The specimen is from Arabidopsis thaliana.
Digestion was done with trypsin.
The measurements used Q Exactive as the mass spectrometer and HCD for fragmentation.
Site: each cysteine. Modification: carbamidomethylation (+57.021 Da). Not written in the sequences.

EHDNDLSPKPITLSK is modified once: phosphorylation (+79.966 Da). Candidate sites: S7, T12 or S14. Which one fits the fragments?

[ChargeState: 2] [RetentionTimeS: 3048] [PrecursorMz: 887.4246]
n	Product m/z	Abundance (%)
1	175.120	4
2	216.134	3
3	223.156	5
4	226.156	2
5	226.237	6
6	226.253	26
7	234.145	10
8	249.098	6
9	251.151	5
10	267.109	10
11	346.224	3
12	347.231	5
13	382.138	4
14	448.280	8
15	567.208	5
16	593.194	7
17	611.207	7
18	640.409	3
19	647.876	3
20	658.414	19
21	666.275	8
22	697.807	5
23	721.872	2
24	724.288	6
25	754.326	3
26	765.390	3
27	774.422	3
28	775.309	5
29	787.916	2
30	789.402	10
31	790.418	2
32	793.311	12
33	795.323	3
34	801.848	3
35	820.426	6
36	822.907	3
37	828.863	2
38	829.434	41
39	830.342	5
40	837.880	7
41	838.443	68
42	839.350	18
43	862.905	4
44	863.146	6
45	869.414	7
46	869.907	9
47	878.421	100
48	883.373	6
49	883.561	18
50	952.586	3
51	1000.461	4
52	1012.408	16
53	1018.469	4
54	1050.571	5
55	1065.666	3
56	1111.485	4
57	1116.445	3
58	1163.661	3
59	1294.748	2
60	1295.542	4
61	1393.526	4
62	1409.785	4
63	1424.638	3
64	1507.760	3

The modification lies on S7, hence EHDNDLS[+79.9663]PKPITLSK. Evidence: y4 at 448.280, y6 at 658.414 and y8 at 883.561. Fits S7. Does not fit T12. It is S7, and not S14, that fits y2 at 234.145, y6 at 658.414 and y8 at 883.561.

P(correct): 99%
Peaks accounted for: [(216.13, "y2-H2O"), (226.16, "int(PK)"), (234.15, "y2"), (249.10, "b2-H2O"), (267.11, "b2"), (347.23, "y3"), (382.14, "b3"), (448.28, "y4"), (593.19, "b5-H2O"), (611.21, "b5"), (640.41, "y6-H2O"), (647.88, "y12-H3PO4 2+"), (658.41, "y6"), (721.87, "b13-H3PO4 2+"), (724.29, "b6"), (765.39, "b14-H3PO4 2+"), (793.31, "b7-H3PO4"), (822.91, "y14 2+"), (838.44, "parent-H3PO4 2+"), (878.42, "parent-H2O 2+"), (883.56, "y8"), (952.59, "y9-H3PO4"), (1018.47, "b9-H3PO4"), (1050.57, "y9"), (1065.67, "y10-H3PO4"), (1116.45, "b9"), (1163.66, "y10"), (1294.75, "y12-H3PO4"), (1409.79, "y13-H3PO4"), (1507.76, "y13")]